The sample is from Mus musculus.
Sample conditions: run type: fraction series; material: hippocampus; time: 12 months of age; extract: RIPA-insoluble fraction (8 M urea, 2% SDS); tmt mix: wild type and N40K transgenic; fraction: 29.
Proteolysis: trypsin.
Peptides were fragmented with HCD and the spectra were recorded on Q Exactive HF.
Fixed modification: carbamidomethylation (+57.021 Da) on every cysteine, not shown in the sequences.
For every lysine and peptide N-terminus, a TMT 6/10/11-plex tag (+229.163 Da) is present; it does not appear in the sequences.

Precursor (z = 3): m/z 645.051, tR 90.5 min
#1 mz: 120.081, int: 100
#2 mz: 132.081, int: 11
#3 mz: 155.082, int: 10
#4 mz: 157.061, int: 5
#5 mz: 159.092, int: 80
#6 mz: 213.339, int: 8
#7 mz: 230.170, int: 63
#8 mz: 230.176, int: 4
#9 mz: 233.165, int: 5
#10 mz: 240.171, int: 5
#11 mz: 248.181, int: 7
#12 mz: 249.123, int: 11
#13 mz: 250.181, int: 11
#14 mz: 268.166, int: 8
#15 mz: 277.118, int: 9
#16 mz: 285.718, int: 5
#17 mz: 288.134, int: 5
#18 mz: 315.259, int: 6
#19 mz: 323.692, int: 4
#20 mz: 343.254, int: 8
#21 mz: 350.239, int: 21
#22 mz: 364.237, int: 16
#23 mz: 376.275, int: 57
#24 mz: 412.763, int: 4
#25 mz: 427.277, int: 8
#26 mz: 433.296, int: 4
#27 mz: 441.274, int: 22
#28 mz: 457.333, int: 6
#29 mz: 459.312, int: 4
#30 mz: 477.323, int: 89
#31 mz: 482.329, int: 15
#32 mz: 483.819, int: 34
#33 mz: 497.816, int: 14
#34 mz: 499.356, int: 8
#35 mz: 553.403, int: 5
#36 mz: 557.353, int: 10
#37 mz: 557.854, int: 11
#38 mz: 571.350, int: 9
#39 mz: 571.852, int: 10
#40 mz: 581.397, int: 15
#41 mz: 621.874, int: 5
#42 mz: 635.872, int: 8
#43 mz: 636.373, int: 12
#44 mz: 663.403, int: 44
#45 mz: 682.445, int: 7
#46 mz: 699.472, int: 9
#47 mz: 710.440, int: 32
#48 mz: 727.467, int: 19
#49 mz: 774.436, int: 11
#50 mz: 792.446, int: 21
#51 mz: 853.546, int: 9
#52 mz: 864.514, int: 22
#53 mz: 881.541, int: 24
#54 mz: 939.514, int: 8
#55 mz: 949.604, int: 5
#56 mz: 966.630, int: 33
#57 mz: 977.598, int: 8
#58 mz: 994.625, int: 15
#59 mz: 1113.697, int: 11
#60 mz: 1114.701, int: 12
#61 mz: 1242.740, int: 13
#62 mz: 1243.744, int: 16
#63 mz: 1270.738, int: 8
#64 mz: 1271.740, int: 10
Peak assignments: 120.081 imm F | 155.082 int. PG | 159.092 imm W | 230.170 whole tag | 249.123 int. FE-CO | 250.181 b2++ | 268.166 int. PGL | 277.118 int. FE | 288.134 int. WT | 315.259 a1 | 323.692 y3-NH3++ | 343.254 b1 | 364.237 b4++ | 376.275 y1 | 412.763 b5++ | 441.274 b6++ | 459.312 y2-H2O | 477.323 y2 | 482.329 b2-NH3 | 497.816 b7++ | 499.356 b2 | 571.350 b8++ | 571.852 b8++ isotope | 581.397 b3-NH3 | 635.872 b9++ | 663.403 y3 | 699.472 a4 | 710.440 b4-NH3 | 727.467 b4 | 774.436 y4-H2O | 792.446 y4 | 853.546 a6 | 864.514 b6-NH3 | 881.541 b6 | 939.514 y5 | 966.630 a7 | 977.598 b7-NH3 | 994.625 b7 | 1242.740 a9 | 1243.744 a9 isotope | 1270.738 b9 | 1271.740 b9 isotope
Suggested sequence: IRVEPGLFEWTK [0.99]
Calculated monoisotopic mass: 1932.1239 Da
Source protein: Ubiquitin-associated and SH3 domain-containing protein B (Ubash3b, Q8BGG7)
Protein positions: 482-493
Species: Mus musculus